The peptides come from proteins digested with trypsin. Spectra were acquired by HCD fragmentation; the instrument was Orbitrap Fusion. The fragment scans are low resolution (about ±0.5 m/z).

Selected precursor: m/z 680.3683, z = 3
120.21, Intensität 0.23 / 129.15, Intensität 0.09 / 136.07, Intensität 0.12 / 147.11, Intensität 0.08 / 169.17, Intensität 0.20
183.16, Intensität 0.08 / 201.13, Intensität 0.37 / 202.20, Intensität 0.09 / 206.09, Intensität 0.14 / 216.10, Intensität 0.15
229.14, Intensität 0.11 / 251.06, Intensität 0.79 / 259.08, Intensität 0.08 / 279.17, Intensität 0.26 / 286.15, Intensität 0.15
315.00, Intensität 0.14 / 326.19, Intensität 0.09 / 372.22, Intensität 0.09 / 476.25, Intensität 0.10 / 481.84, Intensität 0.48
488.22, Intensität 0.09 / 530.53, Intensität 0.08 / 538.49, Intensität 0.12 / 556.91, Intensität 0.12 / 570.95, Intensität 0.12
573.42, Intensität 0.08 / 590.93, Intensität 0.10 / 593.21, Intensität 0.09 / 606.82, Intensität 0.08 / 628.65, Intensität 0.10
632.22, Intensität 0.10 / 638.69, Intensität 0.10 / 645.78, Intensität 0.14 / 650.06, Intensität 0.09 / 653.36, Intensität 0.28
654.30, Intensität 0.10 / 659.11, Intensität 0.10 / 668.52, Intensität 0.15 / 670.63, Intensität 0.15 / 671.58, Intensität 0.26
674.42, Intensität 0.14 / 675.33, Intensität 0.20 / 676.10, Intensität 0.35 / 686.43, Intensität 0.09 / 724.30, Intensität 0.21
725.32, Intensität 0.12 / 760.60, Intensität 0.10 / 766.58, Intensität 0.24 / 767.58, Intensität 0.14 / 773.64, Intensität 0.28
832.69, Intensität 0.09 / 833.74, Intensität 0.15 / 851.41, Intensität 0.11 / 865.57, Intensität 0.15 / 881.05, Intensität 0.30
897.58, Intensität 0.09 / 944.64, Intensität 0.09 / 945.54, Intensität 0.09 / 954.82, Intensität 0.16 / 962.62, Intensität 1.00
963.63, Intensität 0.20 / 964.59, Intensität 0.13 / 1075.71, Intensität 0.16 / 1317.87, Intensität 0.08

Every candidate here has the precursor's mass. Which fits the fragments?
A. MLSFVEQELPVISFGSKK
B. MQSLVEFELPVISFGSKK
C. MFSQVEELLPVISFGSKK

Final answer: C, MFSQVEELLPVISFGSKK. How many b and y ions does each candidate match? 11 for A, 11 for B and 18 for C.

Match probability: 99%
Fragment assignments: immonium F = 120.21, y1-H2O = 129.15, y1 = 147.11, a2 = 251.06, b2 = 279.17, b4-H2O = 476.25, y9++ = 481.84, y10++ = 538.49, b5 = 593.21, y6 = 653.36, y6 iso1 = 654.30, prec-H2O+++ = 674.42, y13++ = 724.30, y7 = 766.58, y7 iso1 = 767.58, y14++ = 773.64, b7 = 851.41, y8 = 865.57, y16++ = 881.05, y9-H2O = 944.64, y9-NH3 or y17-H2O++ = 945.54, y17++ = 954.82, y9 = 962.62, y9 iso1 = 963.63, y10 = 1075.71, y12 = 1317.87